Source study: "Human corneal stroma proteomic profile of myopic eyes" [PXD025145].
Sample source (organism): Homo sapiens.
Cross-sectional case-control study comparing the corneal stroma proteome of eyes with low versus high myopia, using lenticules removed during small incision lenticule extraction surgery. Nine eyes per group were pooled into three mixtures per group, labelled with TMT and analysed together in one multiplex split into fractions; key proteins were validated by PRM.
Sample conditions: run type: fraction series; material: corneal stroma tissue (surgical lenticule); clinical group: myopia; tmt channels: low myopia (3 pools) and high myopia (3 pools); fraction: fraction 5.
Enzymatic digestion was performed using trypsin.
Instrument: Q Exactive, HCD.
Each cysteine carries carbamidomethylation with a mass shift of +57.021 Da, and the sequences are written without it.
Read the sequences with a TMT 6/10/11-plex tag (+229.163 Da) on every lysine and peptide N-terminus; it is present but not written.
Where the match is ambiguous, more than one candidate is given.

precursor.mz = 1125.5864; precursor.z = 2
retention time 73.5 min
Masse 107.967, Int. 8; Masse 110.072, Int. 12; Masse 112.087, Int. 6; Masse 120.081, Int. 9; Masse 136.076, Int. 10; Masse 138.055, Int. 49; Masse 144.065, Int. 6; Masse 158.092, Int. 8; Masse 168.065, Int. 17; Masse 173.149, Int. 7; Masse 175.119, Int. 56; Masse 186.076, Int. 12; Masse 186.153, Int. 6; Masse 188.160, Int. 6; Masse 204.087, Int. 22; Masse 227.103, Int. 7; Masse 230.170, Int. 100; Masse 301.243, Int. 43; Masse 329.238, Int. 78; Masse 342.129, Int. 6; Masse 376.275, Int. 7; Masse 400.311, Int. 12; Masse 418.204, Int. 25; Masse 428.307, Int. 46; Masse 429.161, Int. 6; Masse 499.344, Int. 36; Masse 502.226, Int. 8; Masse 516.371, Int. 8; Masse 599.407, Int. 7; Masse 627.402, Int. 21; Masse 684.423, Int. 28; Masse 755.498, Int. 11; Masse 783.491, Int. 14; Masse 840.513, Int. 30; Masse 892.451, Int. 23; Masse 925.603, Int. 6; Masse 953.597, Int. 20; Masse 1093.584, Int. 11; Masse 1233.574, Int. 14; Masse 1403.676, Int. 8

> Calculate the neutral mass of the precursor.
(m/z − 1.00728) × 2 = 2249.158 Da.

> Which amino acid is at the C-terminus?
Arginine, i.e. R.

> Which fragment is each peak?
imm R-NH3 = 112.087, imm F = 120.081, y1-NH3 = 158.092, y1 = 175.119, PE internal = 227.103, intact tag = 230.170, a1 = 301.243, b1 = 329.238, PED internal = 342.129, a2 = 400.311, b2 = 428.307, PEDS internal = 429.161, b3 = 499.344, a4 = 599.407, b4 = 627.402, b5 = 684.423, a6 = 755.498, b6 = 783.491, b7 = 840.513, y8-CH4SO = 892.451, a8 = 925.603, b8 = 953.597, p-CH4SO++ = 1093.584, y11-CH4SO = 1233.574, y13-CH4SO = 1403.676

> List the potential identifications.
VVAQGVGIPEDSIFTM[+15.9949]ADR
Estimated probability: 0.99

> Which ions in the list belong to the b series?
b1, b2, b3, b4, b5, b6, b7 and b8.